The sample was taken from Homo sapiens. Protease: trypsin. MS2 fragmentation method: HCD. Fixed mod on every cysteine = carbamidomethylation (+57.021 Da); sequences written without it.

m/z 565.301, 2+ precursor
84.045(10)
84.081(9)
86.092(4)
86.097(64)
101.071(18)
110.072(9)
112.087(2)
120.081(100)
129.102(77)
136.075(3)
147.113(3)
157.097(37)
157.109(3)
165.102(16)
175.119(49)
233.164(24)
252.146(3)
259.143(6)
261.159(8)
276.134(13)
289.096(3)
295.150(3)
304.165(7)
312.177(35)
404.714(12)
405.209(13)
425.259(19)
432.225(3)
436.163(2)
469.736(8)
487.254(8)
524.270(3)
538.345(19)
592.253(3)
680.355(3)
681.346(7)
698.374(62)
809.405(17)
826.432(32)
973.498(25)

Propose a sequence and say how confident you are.
[+43.0058]-LFQCLLHR
Estimated probability: 99%
Close rivals: none

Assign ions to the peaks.
immonium Q-NH3 84.05, immonium L/I 86.10, immonium Q 101.07, immonium H 110.07, immonium R-NH3 112.09, immonium F 120.08, a1 129.10, b1 157.10, y1-H2O 157.11, y1 175.12, internal FQ 276.13, internal QC 289.10, y2-NH3 295.15, b2 304.17, y2 312.18, y6-NH3 2+ 405.21, y3 425.26, b3 432.23, internal FQC 436.16, y7 2+ 487.25, y4 538.35, b4 592.25, y5-NH3 681.35, y5 698.37, y6-NH3 809.41, y6 826.43, y7 973.50